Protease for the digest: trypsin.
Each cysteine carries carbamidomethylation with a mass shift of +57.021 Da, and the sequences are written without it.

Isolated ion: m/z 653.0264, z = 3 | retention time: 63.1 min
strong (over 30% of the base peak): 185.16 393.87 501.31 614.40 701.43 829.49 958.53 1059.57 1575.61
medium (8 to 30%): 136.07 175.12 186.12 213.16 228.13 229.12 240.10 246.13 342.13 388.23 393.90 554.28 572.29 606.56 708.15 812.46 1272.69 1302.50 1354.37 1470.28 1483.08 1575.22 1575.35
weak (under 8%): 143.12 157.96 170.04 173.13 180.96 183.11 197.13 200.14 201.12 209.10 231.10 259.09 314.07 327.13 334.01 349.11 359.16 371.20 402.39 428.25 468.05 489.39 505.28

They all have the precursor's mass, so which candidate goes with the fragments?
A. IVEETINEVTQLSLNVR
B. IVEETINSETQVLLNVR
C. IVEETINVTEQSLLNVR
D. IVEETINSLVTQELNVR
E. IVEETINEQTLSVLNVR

C. Matched b and y ions: 8 for A, 7 for B, 11 for C, 7 for D and 6 for E.

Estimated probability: 99%
Fragment ions:
internal-VT-CO: 173.13
y1: 175.12
internal-VT-H2O: 183.11
a2: 185.16
internal-IN-CO: 200.14
internal-VT: 201.12
b2: 213.16
internal-IN: 228.13
internal-VE: 229.12
internal-ET: 231.10
internal-EE: 259.09
internal-TEQ: 359.16
y3-NH3: 371.20
y3: 388.23
internal-TINV: 428.25
y4: 501.31
b5-H2O: 554.28
b5: 572.29
y5: 614.40
y6: 701.43
y7-NH3: 812.46
y7: 829.49
y8: 958.53
y9: 1059.57
y11: 1272.69